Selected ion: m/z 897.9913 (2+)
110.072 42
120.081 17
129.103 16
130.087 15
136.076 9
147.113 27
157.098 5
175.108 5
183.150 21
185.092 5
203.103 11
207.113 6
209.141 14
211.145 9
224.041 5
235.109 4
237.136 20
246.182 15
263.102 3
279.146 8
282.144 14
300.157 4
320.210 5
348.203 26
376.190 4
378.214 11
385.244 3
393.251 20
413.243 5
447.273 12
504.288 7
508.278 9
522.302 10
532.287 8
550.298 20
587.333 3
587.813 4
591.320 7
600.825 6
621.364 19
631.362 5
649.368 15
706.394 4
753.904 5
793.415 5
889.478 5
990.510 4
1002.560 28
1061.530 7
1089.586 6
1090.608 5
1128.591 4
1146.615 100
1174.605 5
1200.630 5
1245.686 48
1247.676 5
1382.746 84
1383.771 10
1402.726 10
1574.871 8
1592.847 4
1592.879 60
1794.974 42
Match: TTPIHVGSPNGILDFVK (99%)
Mods: none; Elemental formula: C82H131N21O24; Calculated monoisotopic mass: 1793.9676 Da; Error: +0.3 ppm; Source protein: Uncharacterized UDP-glucosyltransferase YdhE (ydhE, O05496); Location: 60-76; Order not shown by the fragments: P9-G11
Fragment matches:
110.072 42 imm(H)
120.081 17 imm(F)
129.103 16 y1-H2O
130.087 15 y1-NH3
136.076 9 n/a
147.113 27 y1
157.098 5 VG internal
175.108 5 a2
183.150 21 PI-CO internal
185.092 5 b2-H2O
203.103 11 b2
207.113 6 n/a
209.141 14 HV-CO internal
211.145 9 PI internal
224.041 5 n/a
235.109 4 DF-CO internal
237.136 20 HV internal
246.182 15 y2
263.102 3 DF internal
279.146 8 n/a
282.144 14 b3-H2O
300.157 4 b3
320.210 5 n/a
348.203 26 PIH internal
376.190 4 n/a
378.214 11 n/a
385.244 3 a4
393.251 20 y3
413.243 5 b4
447.273 12 PIHV internal
504.288 7 n/a
508.278 9 y4
522.302 10 a5
532.287 8 b5-H2O
550.298 20 b5
587.333 3 n/a
587.813 4 b12++
591.320 7 n/a
600.825 6 n/a
621.364 19 y5
631.362 5 b6-H2O
649.368 15 b6
706.394 4 b7
753.904 5 n/a
793.415 5 b8
889.478 5 p-NH3++
990.510 4 n/a
1002.560 28 y9
1061.530 7 b11
1089.586 6 y10
1090.608 5 n/a
1128.591 4 y11-H2O
1146.615 100 y11
1174.605 5 b12
1200.630 5 n/a
1245.686 48 y12
1247.676 5 n/a
1382.746 84 y13
1383.771 10 n/a
1402.726 10 b14
1574.871 8 y15-H2O
1592.847 4 n/a
1592.879 60 y15
1794.974 42 p

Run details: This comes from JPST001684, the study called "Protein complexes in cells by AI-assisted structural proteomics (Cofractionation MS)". The sample material stems from Bacillus subtilis subsp. subtilis str. 168. Conditions of this sample: strain: 168. Enzyme: trypsin. Instrument | Q Exactive.